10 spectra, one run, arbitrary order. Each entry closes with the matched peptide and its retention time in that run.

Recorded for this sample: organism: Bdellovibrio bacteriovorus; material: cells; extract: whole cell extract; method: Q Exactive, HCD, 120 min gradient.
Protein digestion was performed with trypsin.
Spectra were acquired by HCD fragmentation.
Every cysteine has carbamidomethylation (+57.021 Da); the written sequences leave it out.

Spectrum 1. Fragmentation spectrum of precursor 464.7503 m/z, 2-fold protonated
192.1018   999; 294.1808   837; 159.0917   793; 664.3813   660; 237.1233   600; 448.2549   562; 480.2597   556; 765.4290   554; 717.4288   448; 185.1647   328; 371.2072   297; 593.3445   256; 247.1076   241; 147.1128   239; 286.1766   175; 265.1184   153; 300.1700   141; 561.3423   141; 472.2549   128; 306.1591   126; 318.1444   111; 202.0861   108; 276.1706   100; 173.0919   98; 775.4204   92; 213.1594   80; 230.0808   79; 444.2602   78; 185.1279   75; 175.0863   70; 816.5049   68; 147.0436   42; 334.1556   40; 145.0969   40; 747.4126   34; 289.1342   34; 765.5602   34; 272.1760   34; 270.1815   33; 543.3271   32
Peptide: YTALWFK [near certain, 99%]
Matched peaks: {"internal TA-CO": 145.0969, "y1": 147.1128, "imm. W": 159.0917, "internal TA": 173.0919, "internal AL": 185.1279, "a2": 237.1233, "b2-H2O": 247.1076, "b2": 265.1184, "internal LW-CO": 272.1760, "y2-H2O": 276.1706, "internal TAL": 286.1766, "y2": 294.1808, "internal LW": 300.1700, "internal WF-CO": 306.1591, "b3-H2O": 318.1444, "internal WF": 334.1556, "internal ALW": 371.2072, "internal TALW": 472.2549, "y3": 480.2597, "y4": 593.3445, "y5": 664.3813, "y6-H2O": 747.4126, "y6": 765.4290}
Further peaks fit a co-eluting peptide: LVGVLPGFK, charge 2, m/z 465.29; its peaks: b2 213.1594, b3 270.1815, y4 448.2549, y5 561.3423, y7 717.4288
Elution time: 105.8 minutes

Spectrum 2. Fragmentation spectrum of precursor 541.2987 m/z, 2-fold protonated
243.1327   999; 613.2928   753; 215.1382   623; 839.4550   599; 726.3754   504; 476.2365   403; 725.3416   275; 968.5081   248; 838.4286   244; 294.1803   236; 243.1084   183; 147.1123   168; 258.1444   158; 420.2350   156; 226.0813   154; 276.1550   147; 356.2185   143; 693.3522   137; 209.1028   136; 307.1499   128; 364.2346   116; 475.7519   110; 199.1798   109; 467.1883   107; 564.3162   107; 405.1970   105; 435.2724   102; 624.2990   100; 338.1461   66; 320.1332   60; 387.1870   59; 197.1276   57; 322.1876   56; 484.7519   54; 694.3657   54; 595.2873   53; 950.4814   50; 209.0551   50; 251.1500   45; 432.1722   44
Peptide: LEIIHAEEK [near certain, 99%]
Matched peaks: {"y1": 147.1123, "internal HA": 209.1028, "a2": 215.1382, "b2": 243.1327, "internal IH": 251.1500, "y2-H2O": 258.1444, "y2": 276.1550, "y5^2+": 307.1499, "internal HAE-H2O": 320.1332, "internal IHA": 322.1876, "internal HAE": 338.1461, "b3": 356.2185, "internal IIH": 364.2346, "y3-H2O": 387.1870, "y3": 405.1970, "y7^2+": 420.2350, "internal IIHA": 435.2724, "internal HAEE": 467.1883, "y8-H2O^2+": 475.7519, "y4": 476.2365, "y8^2+": 484.7519, "y5-H2O": 595.2873, "y5": 613.2928, "y6": 726.3754, "y7": 839.4550, "y8-H2O": 950.4814, "y8": 968.5081}
Elution time: 54.6 minutes

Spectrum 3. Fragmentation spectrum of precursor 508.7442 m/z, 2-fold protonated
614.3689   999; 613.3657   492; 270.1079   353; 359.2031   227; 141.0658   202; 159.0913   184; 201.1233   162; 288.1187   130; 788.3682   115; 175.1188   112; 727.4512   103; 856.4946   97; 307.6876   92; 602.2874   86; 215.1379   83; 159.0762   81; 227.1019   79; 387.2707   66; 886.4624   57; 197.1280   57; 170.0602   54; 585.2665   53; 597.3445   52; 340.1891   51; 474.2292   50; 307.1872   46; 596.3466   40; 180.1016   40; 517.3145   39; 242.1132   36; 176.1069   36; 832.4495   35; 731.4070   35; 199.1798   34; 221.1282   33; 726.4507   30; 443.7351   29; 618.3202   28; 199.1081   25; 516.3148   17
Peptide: DIWQDPSR [near certain, 99%]
Matched peaks: {"imm. W": 159.0913, "y1": 175.1188, "a2": 201.1233, "y3": 359.2031, "y4": 474.2292, "y5-NH3": 585.2665, "y5": 602.2874, "y6": 788.3682}
Elution time: 82.3 minutes

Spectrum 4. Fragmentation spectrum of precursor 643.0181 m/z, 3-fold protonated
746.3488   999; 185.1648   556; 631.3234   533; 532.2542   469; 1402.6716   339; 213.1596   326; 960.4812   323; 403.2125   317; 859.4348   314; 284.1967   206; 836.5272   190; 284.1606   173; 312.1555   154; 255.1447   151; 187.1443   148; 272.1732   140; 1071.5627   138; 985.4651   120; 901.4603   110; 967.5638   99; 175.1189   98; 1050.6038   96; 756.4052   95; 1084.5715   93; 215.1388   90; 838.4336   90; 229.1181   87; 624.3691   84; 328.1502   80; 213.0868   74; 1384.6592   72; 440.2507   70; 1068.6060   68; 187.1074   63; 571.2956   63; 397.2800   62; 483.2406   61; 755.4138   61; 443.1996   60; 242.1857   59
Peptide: LVALKPDVMTLDVEMPR [near certain, 99%]
Matched peaks: {"y1": 175.1189, "a2": 185.1648, "internal TL-CO": 187.1443, "internal PD": 213.0868, "b2": 213.1596, "internal TL": 215.1388, "internal LD": 229.1181, "internal LK": 242.1857, "y2-NH3": 255.1447, "y2": 272.1732, "b3": 284.1967, "internal PDV": 312.1555, "b4": 397.2800, "y3": 403.2125, "internal KPDV": 440.2507, "y4": 532.2542, "y5": 631.3234, "y6": 746.3488, "b8": 836.5272, "y7": 859.4348, "y8": 960.4812, "b9": 967.5638, "b10-H2O": 1050.6038, "b10": 1068.6060, "y12-H2O": 1384.6592, "y12": 1402.6716}
Elution time: 121.2 minutes

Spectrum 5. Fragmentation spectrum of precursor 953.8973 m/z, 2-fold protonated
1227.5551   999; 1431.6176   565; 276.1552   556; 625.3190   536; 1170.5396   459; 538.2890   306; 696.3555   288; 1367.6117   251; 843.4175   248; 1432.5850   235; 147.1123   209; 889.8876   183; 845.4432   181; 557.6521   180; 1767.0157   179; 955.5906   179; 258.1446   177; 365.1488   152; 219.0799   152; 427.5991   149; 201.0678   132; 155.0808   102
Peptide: MSEQGM(ox)GPDDFASYVEK [near certain, 99%]
Matched peaks: {"y1": 147.1123, "internal GP": 155.0808, "b2-H2O": 201.0678, "b2": 219.0799, "y2-H2O": 258.1446, "y2": 276.1552, "y4": 538.2890, "y5": 625.3190, "y6": 696.3555, "y7": 843.4175, "y10": 1170.5396, "y11": 1227.5551, "y13-CH4SO": 1367.6117, "y13": 1431.6176}
Elution time: 99.3 minutes

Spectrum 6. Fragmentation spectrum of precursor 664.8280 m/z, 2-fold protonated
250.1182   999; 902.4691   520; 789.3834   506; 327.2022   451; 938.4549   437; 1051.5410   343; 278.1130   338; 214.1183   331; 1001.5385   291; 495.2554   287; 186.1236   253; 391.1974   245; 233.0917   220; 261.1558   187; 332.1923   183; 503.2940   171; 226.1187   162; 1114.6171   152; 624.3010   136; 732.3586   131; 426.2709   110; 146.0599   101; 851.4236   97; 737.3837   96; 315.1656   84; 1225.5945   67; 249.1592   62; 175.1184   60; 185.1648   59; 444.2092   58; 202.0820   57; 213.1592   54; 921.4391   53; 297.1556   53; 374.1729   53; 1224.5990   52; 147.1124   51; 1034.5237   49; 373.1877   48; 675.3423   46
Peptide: NYLSNLEYANK [near certain, 99%]
Matched peaks: {"y1": 147.1124, "internal SN": 202.0820, "a2": 250.1182, "y2": 261.1558, "b2": 278.1130, "y3-NH3": 315.1656, "y3": 332.1923, "b3-H2O": 373.1877, "b3-NH3": 374.1729, "b3": 391.1974, "internal SNLE": 444.2092, "y4": 495.2554, "y5": 624.3010, "y6": 737.3837, "y7": 851.4236, "y8": 938.4549, "y9": 1051.5410}
Further peaks fit a co-eluting peptide: NVLVIGGGDGGTIR, charge 2, m/z 664.37; its peaks: y1 175.1184, b2 214.1183, b3 327.2022, b4 426.2709, y5 503.2940, y7 675.3423, y8 732.3586, y9 789.3834, y10 902.4691, y11 1001.5385, y12 1114.6171
Elution time: 89.7 minutes

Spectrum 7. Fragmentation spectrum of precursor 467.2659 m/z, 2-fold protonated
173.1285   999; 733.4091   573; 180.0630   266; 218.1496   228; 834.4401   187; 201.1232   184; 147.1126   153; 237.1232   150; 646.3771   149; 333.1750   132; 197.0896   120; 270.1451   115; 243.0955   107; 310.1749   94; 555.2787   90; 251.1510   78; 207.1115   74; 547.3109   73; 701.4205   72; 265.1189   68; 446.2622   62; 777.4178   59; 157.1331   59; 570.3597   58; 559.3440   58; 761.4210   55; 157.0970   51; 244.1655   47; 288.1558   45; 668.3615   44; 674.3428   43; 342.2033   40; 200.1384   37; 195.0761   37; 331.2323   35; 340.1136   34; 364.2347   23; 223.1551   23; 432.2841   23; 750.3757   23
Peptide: TVSSLLDAK [near certain, 99%]
Matched peaks: {"y1": 147.1126, "a2": 173.1285, "y2-H2O": 200.1384, "b2": 201.1232, "y2": 218.1496, "b3-H2O": 270.1451, "b3": 288.1558, "y3": 333.1750, "internal LLD": 342.2033, "y4": 446.2622, "y5": 559.3440, "y6": 646.3771, "y7": 733.4091}
Elution time: 70.7 minutes

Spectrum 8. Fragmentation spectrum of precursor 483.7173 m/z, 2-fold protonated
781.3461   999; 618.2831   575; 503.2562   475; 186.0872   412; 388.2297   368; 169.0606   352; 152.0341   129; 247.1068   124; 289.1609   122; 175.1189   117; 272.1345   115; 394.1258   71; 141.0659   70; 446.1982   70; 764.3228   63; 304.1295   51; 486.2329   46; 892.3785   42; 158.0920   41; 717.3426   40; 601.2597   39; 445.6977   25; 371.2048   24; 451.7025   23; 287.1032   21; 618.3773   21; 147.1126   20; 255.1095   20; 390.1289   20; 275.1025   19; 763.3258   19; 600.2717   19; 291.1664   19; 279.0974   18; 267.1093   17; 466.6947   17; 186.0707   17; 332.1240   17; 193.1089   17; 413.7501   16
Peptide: GQYDDVNR [near certain, 99%]
Matched peaks: {"a2": 158.0920, "b2-NH3": 169.0606, "y1": 175.1189, "b2": 186.0872, "y2-NH3": 272.1345, "internal YD": 279.0974, "y2": 289.1609, "b3-NH3": 332.1240, "y3-NH3": 371.2048, "y3": 388.2297, "internal YDD": 394.1258, "y7-H2O^2+": 446.1982, "y4-NH3": 486.2329, "y4": 503.2562, "y5-H2O": 600.2717, "y5-NH3": 601.2597, "y5": 618.2831, "y6-NH3": 764.3228, "y6": 781.3461, "y7-NH3": 892.3785}
Elution time: 39.5 minutes

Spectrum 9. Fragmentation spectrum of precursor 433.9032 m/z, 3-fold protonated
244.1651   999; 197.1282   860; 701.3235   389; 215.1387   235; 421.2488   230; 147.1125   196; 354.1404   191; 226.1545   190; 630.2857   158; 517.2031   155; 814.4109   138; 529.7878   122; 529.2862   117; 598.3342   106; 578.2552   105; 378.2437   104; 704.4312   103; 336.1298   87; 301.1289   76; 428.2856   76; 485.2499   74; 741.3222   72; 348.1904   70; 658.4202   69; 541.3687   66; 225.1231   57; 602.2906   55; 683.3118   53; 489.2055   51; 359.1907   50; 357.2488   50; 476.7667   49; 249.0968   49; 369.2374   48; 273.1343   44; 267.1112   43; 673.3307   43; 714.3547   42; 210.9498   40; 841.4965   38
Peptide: EISEHYLAIPK [near certain, 99%]
Matched peaks: {"y1": 147.1125, "a2": 215.1387, "b2-H2O": 225.1231, "y2-H2O": 226.1545, "y2": 244.1651, "internal HY-CO": 273.1343, "internal HY": 301.1289, "internal SEH-H2O": 336.1298, "internal YLA": 348.1904, "internal SEH": 354.1404, "y3": 357.2488, "y7^2+": 421.2488, "y4": 428.2856, "y8-H2O^2+": 476.7667, "internal HYLA": 485.2499, "internal SEHY": 517.2031, "y9^2+": 529.2862, "y9^2+ isotope": 529.7878, "y5": 541.3687, "b5-H2O": 578.2552, "y6": 704.4312, "b6-H2O": 741.3222, "y7": 841.4965}
Elution time: 77.9 minutes

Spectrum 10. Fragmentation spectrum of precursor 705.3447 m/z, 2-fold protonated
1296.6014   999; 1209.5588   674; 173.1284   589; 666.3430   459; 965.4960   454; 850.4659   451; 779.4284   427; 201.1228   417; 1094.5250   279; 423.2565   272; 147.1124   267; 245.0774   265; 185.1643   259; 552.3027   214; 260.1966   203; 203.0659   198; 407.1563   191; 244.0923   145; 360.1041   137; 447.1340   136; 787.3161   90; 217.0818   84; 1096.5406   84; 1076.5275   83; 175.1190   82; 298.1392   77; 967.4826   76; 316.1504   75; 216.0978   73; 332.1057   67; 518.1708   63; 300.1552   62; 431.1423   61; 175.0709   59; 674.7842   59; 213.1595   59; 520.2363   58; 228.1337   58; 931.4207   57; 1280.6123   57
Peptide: ISDEDALNEYLK [near certain, 99%]
Matched peaks: {"y1": 147.1124, "a2": 173.1284, "internal SD-CO": 175.0709, "b2": 201.1228, "internal SD": 203.0659, "internal NE-CO": 216.0978, "internal DE-CO": 217.0818, "internal LN": 228.1337, "internal NE": 244.0923, "internal DE": 245.0774, "y2": 260.1966, "b3-H2O": 298.1392, "internal DAL": 300.1552, "b3": 316.1504, "internal SDE": 332.1057, "internal DED": 360.1041, "internal NEY": 407.1563, "y3": 423.2565, "internal DEDA": 431.1423, "internal SDED": 447.1340, "internal LNEY": 520.2363, "y4": 552.3027, "y5": 666.3430, "y6": 779.4284, "y7": 850.4659, "y8": 965.4960, "y9-H2O": 1076.5275, "y9": 1094.5250, "y10": 1209.5588, "y11": 1296.6014}
Elution time: 107.6 minutes